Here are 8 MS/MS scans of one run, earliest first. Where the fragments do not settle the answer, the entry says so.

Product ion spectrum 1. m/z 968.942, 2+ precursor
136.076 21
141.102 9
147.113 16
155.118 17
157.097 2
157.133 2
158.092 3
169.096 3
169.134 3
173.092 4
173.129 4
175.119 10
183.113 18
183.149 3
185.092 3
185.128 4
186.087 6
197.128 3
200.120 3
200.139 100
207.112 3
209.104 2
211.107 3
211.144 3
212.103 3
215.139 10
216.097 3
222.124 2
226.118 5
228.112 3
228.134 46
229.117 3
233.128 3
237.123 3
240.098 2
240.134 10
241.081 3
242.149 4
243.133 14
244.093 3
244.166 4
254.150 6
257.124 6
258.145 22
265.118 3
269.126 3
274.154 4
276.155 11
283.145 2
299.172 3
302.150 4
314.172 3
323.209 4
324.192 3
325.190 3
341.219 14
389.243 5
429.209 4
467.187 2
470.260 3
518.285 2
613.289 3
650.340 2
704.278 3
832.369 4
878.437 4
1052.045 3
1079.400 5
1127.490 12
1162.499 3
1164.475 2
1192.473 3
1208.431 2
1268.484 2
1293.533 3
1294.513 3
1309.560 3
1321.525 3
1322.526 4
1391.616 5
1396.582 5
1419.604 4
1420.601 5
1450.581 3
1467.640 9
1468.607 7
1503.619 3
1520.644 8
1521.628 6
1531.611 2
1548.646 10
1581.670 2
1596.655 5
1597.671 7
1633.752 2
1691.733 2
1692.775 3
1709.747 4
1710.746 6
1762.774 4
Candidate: NILEASFNTDYEEIEK and a sodium ion in place of a proton (+21.982 Da), position not fixed by the fragments
Match probability: 90%
Other contenders: -
Ions assigned:
136.076  Y immonium
147.113  y1+
200.139  a2+
211.107  b2-NH3+
215.139  LE-CO internal
216.097  NT internal
228.134  b2+
243.133  LE internal
258.145  y2-H2O+
276.155  y2+
314.172  LEA internal
323.209  b3-H2O+
324.192  b3-NH3+
341.219  b3+
389.243  y3+
470.260  b4+
518.285  y4+
832.369  y6+
1162.499  y9+
1309.560  y10+
1391.616  a12+
1396.582  y11+
1419.604  b12+
1420.601  b12+ isotope
1450.581  y12-NH3+
1467.640  y12+
1520.644  a13+
1531.611  b13-NH3+
1548.646  b13+
1596.655  y13+
1597.671  y13+ isotope
1691.733  y14-H2O+
1709.747  y14+
1710.746  y14+ isotope

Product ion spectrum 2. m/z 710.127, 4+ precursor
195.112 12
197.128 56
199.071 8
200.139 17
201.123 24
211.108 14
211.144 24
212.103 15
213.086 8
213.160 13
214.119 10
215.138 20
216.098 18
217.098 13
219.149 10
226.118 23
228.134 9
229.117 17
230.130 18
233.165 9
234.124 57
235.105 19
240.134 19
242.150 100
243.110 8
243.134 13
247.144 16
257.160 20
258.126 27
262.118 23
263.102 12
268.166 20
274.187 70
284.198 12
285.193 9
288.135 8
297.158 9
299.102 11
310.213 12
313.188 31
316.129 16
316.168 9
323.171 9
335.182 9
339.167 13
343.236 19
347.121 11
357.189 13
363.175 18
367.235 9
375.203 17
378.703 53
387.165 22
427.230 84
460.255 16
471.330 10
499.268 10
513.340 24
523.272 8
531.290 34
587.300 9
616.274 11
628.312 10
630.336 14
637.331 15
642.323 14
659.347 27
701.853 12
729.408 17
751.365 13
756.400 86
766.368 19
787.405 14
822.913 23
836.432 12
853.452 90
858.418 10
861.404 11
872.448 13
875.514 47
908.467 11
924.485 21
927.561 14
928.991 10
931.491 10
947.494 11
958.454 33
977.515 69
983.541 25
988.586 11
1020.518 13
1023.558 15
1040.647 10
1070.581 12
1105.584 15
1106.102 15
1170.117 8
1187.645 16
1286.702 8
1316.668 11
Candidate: AAVAWEAGKPLVIEEVEVAPPQAGEVR plus a sodium ion in place of a proton (+21.982 Da), site not determined
Match probability: 90%
Other contenders: -
Ions assigned:
195.112  PP internal
201.123  EV-CO internal
211.108  EV-H2O internal
211.144  PL internal
213.160  LV internal
215.138  IE-CO internal
226.118  PQ internal
229.117  EV internal
230.130  AW-CO internal
242.150  b3+
243.134  IE internal
257.160  y2-NH3+
258.126  AW internal
268.166  VAP internal
274.187  y2+
285.193  a4+
288.135  WE-CO internal
297.158  PQA internal
310.213  PLV internal
313.188  b4+
316.129  WE internal
323.171  PPQ internal
357.189  VAW internal
378.703  y7++
387.165  AWE internal
427.230  y8++
460.255  y4+
499.268  b5+
531.290  y5+
628.312  b6+
637.331  y12++
642.323  y6-NH3+
659.347  y6+
701.853  y13++
756.400  y7+
766.368  y14++
822.913  y15++
836.432  y8-NH3+
853.452  y8+
872.448  y16++
924.485  y9+
928.991  y17++
977.515  y18++
1023.558  y10+
1105.584  y21++
1170.117  y22++

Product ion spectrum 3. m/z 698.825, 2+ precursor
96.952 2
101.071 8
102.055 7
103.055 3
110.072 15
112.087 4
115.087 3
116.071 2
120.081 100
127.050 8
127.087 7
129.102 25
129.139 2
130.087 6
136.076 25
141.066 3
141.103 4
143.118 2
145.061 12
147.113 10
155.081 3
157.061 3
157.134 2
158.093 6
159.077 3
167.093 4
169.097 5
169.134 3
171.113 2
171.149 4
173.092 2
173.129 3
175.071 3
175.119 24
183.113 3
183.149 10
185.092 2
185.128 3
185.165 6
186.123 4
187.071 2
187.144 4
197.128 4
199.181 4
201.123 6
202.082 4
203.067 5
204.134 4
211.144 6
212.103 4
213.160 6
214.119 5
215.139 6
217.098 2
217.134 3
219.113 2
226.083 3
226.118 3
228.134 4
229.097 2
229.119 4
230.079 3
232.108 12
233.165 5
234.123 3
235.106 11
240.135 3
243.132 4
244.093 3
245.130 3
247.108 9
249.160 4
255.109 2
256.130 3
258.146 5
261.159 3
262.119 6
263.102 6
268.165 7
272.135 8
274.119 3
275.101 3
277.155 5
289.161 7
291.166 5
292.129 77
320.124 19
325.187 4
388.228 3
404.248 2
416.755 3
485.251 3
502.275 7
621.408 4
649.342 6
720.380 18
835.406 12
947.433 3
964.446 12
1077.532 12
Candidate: [Carbamidomethyl]-DFLEDAFNVNR
Match probability: 50%
Other contenders: D[Carbamidomethyl]FLEDAFNVNR - 20%; none of these - 30%
The fragments leave the site open.
Ions assigned under the best match:
102.055  E immonium
112.087  R-NH3 immonium
120.081  F immonium
145.061  a1+
158.093  y1-NH3+
159.077  DA-CO internal
175.119  y1+
186.123  NV-CO internal
187.071  DA internal
214.119  NV internal
215.139  LE-CO internal
219.113  AF internal
233.165  FL-CO internal
234.123  FN-CO internal
243.132  LE internal
261.159  FL internal
262.119  FN internal
272.135  y2-NH3+
289.161  y2+
292.129  a2+
320.124  b2+
388.228  y3+
485.251  y4-NH3+
502.275  y4+
649.342  y5+
720.380  y6+
835.406  y7+
964.446  y8+
1077.532  y9+

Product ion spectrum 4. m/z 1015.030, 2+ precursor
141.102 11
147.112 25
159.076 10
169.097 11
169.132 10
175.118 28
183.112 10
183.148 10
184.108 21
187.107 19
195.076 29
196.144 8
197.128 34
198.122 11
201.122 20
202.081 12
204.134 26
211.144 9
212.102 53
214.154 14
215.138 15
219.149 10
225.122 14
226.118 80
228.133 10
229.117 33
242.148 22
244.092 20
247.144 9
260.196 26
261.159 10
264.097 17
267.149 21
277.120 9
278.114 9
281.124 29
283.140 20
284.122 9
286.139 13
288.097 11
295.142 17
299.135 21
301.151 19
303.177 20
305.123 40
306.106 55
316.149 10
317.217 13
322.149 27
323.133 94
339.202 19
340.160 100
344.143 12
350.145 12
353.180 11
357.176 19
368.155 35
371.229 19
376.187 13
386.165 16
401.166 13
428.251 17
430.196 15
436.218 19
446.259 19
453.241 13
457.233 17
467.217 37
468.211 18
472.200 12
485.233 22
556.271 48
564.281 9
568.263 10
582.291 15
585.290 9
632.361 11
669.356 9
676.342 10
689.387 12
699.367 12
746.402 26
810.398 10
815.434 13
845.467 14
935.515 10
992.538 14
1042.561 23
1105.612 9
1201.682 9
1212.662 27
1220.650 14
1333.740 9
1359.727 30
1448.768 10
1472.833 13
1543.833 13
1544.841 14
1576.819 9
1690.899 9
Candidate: NPQLQDLDIFVNSVEIK[Carbamidomethyl]
Match probability: 60%
Other contenders: NPQLQDLDIFVNSVE[Carbamidomethyl]IK - 15%; none of these - 25%
The fragments leave the site open.
Ions assigned under the best match:
184.108  a2+
187.107  y1-NH3+
195.076  b2-NH3+
204.134  y1+
212.102  b2+
283.140  VNS-H2O internal
301.151  VNS internal
316.149  SVE internal
317.217  y2+
322.149  b3-H2O+
323.133  b3-NH3+
339.202  PQL internal
340.160  b3+
344.143  DLD internal
357.176  LQD internal
376.187  DIF internal
428.251  y3-H2O+
436.218  b4-NH3+
446.259  y3+
453.241  b4+
472.200  QDLD internal
485.233  QLQD internal
564.281  b5-NH3+
632.361  y5+
746.402  y6+
845.467  y7+
992.538  y8+
1105.612  y9+
1220.650  y10+
1333.740  y11+
1448.768  y12+
1576.819  y13+

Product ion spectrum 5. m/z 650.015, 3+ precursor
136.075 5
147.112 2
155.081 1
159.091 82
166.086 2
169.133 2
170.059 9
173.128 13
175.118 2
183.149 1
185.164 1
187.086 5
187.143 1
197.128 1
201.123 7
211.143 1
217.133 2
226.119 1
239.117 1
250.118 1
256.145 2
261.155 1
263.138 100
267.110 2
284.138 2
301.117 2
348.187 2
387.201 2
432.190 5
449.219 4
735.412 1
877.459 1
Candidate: NYGNTPLVIVSLLDTSNK
Match probability: 50%
Other contenders: none of these - 50%
Ions assigned:
136.075  Y immonium
147.112  y1+
166.086  y3-NH3++
250.118  a2+
261.155  y2+
348.187  y3+
387.201  y7-NH3++
877.459  y8+

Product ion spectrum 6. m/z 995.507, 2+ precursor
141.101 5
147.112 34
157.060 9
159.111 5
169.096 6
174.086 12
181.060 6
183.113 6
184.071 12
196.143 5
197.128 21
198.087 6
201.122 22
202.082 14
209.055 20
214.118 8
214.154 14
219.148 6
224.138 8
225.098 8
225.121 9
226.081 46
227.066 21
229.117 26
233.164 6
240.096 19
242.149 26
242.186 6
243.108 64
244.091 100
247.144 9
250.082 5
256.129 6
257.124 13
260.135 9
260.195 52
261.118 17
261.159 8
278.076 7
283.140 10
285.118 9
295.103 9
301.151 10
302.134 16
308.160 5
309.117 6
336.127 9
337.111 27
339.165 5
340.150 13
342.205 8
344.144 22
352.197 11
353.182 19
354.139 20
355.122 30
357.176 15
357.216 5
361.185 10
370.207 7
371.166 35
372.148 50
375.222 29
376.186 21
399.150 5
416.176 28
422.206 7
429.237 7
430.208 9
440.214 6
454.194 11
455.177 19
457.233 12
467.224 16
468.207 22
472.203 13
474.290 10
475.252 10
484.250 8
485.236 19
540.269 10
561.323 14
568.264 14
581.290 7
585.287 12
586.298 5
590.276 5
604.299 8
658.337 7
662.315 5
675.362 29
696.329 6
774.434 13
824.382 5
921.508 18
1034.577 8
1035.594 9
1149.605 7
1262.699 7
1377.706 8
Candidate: NQQ[Deamidated]LQDLDLFVNSVDLK
Match probability: 55%
Other contenders: N[Deamidated]QQLQDLDLFVNSVDLK - 15%; N[Deamidated]QQLQDLDIFVNSVDIK - 15%; NQ[Deamidated]QLQDLDLFVNSVDLK - 10%
Ions assigned under the best match:
147.112  y1+
225.098  b2-H2O+
226.081  b2-NH3+
242.186  y2-H2O+
243.108  b2+
260.195  y2+
283.140  VNS-H2O internal
301.151  VNS internal
302.134  SVD internal
344.144  DLD internal
354.139  b3-H2O+
355.122  b3-NH3+
357.176  LQD internal
357.216  y3-H2O+
361.185  FVN internal
372.148  b3+
375.222  y3+
376.186  DLF internal
416.176  NSVD internal
467.224  b4-H2O+
468.207  b4-NH3+
472.203  QDLD internal
474.290  y4+
475.252  DLFV internal
485.236  b4+
561.323  y5+
658.337  y6-NH3+
675.362  y6+
774.434  y7+
824.382  b7-NH3+
921.508  y8+
1034.577  y9+
1149.605  y10+
1262.699  y11+
1377.706  y12+

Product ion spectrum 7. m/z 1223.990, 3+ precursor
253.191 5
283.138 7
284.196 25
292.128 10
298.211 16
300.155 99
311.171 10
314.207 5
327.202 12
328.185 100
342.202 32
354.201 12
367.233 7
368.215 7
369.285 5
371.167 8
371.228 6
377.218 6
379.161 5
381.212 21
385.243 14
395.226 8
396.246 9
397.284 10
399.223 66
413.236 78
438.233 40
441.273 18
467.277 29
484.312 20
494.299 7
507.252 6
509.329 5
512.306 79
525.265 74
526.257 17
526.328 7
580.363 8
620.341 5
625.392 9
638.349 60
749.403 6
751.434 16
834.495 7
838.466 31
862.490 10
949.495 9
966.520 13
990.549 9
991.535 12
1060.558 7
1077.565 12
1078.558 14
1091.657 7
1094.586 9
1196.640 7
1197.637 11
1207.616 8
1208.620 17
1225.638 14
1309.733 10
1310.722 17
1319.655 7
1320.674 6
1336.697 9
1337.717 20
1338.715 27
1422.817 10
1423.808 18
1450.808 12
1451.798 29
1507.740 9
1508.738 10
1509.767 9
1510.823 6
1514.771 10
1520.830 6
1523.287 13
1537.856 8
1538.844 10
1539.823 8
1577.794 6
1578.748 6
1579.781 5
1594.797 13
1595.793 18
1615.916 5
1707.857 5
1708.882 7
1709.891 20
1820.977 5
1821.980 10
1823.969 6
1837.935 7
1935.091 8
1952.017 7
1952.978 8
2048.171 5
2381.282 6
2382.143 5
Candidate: VLDLAIPVNRPGQIQ[Deamidated]SFLLSGNQNQQSILSGFSK
Match probability: 40%
Other contenders: VLDLAIPVNRPGQ[Deamidated]IQSFLLSGNQNQQSILSGFSK - 30%; VLDLAIPVNRPGQ[Deamidated]LQSFLLSGNQNQQSILSGFSK - 30%
Ions assigned under the best match:
283.138  PGQ internal
292.128  SGF internal
298.211  LAI internal
300.155  DLA internal
311.171  y6-NH3++
314.207  LLS internal
328.185  b3+
342.202  LDL internal
371.167  QNQ internal
371.228  LLSG internal
379.161  SGFS internal
381.212  y3+
413.236  LDLA internal
438.233  y4+
441.273  b4+
484.312  a5+
494.299  b5-H2O+
507.252  y5-H2O+
512.306  b5+
525.265  y5+
620.341  y6-H2O+
625.392  b6+
638.349  y6+
751.434  y7+
838.466  y8+
949.495  y9-NH3+
966.520  y9+
1077.565  y10-NH3+
1091.657  b10+
1094.586  y10+
1208.620  y11+
1319.655  y12-NH3+
1336.697  y12+
1507.740  y14+
1508.738  y14+ isotope
1514.771  y28-NH3++
1523.287  y28++
1594.797  y15+
1595.793  y15+ isotope
1615.916  b15+
1707.857  y16+
1709.891  b32-H2O++

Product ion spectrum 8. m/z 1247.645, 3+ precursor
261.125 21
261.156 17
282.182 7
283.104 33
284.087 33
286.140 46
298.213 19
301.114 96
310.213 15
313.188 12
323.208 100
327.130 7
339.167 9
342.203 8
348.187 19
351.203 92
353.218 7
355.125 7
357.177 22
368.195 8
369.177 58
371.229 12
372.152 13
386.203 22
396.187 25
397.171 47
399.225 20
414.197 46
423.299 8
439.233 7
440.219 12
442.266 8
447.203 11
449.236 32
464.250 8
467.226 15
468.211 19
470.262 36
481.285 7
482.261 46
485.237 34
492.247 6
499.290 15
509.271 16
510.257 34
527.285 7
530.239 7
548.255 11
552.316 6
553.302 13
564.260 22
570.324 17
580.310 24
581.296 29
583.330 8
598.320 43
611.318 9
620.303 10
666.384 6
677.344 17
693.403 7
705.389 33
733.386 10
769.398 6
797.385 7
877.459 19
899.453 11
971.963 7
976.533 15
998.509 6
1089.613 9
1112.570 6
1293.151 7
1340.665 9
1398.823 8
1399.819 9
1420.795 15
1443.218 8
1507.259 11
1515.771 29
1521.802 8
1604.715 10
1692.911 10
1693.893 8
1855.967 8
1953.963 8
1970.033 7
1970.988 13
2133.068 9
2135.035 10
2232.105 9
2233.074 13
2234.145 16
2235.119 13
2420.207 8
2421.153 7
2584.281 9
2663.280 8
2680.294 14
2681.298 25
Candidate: not identified

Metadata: Peptides were produced with trypsin as the protease. Fragmentation used: HCD.